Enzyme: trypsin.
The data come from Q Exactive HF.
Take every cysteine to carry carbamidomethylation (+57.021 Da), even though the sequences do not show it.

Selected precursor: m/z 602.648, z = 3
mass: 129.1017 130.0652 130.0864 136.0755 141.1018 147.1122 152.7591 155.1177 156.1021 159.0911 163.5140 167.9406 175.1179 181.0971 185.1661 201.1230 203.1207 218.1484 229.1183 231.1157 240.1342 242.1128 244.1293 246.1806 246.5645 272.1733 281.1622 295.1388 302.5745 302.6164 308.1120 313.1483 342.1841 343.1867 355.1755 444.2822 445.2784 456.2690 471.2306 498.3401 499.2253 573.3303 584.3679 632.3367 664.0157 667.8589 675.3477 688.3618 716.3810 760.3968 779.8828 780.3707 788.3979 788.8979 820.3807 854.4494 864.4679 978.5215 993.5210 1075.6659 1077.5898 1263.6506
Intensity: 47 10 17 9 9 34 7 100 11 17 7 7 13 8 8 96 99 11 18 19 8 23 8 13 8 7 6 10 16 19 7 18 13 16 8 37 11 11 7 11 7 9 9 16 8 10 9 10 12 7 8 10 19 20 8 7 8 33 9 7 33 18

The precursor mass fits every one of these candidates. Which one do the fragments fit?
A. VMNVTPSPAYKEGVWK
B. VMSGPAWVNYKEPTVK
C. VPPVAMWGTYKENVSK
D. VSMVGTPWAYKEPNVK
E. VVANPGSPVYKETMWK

VMSGPAWVNYKEPTVK, listed as B. b and y ions matched: 4 for A, 13 for B, 1 for C, 2 for D and 1 for E.

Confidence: confident
Labelled peaks:
129.1017 → y1-H2O
130.0864 → y1-NH3
136.0755 → imm Y
147.1122 → y1
159.0911 → imm W
203.1207 → a2
231.1157 → b2
242.1128 → SGP internal
246.1806 → y2
313.1483 → SGPA internal
355.1755 → PAW internal
444.2822 → y4
471.2306 → AWVN internal
573.3303 → y5
632.3367 → y10²⁺
667.8589 → y11²⁺
716.3810 → y12²⁺
788.3979 → y14²⁺
788.8979 → y14²⁺ M+1
864.4679 → y7
978.5215 → y8
1077.5898 → y9
1263.6506 → y10